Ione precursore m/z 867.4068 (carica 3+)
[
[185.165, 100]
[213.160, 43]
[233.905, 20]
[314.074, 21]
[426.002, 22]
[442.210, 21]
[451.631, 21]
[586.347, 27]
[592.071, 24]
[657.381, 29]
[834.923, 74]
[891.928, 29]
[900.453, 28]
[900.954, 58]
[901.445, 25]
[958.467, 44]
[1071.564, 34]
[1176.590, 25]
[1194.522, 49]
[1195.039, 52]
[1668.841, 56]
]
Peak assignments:
- a2, 185.165
- b2, 213.160
- y4, 586.347
- y5, 657.381
- y15++, 834.923
- y16-NH3++, 891.928
- y16++, 900.453
- y16++ isotope, 900.954
- y8, 958.467
- y9, 1071.564
- y22++, 1194.522
- y15, 1668.841
Call: LVGDGDEDMPATEAQLADDAPWKR
Est. probability: 90%
Modifications: none
Molecular formula: C110H170N30O41S
Mass error: +4.8 ppm
Bonds covered: 7 of 23
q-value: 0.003
From protein: Calponin-homology (CH) domain-containing protein (RvY_05566-1, A0A1D1UVH0)
Location: 59-82
Protein's organism: Ramazzottius varieornatus
Order taken from the database: L1-V2, G3-D8, P10-Q15, A17-D19, P21-R24

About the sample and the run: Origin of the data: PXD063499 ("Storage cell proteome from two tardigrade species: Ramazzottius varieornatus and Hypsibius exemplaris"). The study's record names Ramazzottius varieornatus and Hypsibius exemplaris. The sample: material: storage cells; treatment: starved 48 h. Proteins were digested with trypsin. For these measurements the instrument was Orbitrap Exploris 480 and fragmentation was done by HCD.